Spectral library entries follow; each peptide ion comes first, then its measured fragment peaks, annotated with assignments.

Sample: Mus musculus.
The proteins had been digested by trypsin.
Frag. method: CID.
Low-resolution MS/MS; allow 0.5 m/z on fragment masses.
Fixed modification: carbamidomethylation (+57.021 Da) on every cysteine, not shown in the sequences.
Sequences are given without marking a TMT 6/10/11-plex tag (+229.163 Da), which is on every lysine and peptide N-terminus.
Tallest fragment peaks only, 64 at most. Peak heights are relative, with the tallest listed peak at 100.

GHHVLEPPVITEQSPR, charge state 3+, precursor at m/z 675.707
281.11,6 b(3)^2+
316.79,4
330.58,12 b(4)^2+
376.21,1
377.22,1
387.24,7 b(5)^2+
424.09,5 b(2)
437.75,2
442.59,1
447.15,1
448.37,1
451.68,35 b(6)^2+
487.03,1
500.26,9 b(7)^2+
513.64,2
518.08,1
561.07,3 b(3)
562.27,100 y(10)^2+
598.34,4 b(9)^2+
617.42,1
618.08,2
633.34,1
640.89,8
642.40,1
643.21,1
643.86,2
648.95,5
653.93,1
654.76,6 b(10)^2+
657.36,1
660.36,8 b(4)
663.48,2
664.55,2
666.20,6
667.48,1
669.62,8 prec-H2O^3+
705.36,2
717.06,3 y(6)
725.02,1
769.84,1
773.10,3 b(5)
789.81,1
821.20,1
830.21,3 y(7)
834.05,1
902.28,38 b(6)
903.47,7 b(6) iso1
1026.38,5 y(9)
1123.37,18 y(10)
1124.49,5 y(10) iso1
1252.43,2 y(11)
1365.38,5
1366.29,2
Estimated confidence: very high, 99%

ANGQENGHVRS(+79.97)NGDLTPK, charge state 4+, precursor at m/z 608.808
237.24,4
287.80,2 y(3)^2+
376.29,4 y(1)
473.29,48 y(2)
474.35,9 y(2) iso1
492.09,1
492.90,1
525.42,1
544.19,2
544.93,3
550.04,2
551.04,2
551.78,2
556.51,1
562.91,1
568.73,5
570.83,1
573.08,2
574.36,6 y(3)
575.31,1 y(3) iso1
576.97,5
578.92,1
579.97,12
582.77,32 b(14)^3+
583.89,3
584.52,18 prec-H3PO4^4+
587.77,4
588.71,1
592.13,2
593.90,1
595.82,1
597.75,3
598.58,2
600.24,13 b(4)
600.98,1
604.36,7
615.29,5
620.30,10 b(15)^3+
621.31,3
639.29,5
640.09,1
641.81,2
642.50,6
644.69,3
648.17,100
649.90,1
654.16,32
667.01,1
687.37,3 y(4)
689.15,1
729.03,2
759.54,1
873.61,5
922.70,1
929.54,1
930.20,2
931.82,2
971.16,3
971.86,6
980.20,1
Estimated confidence: high, 95%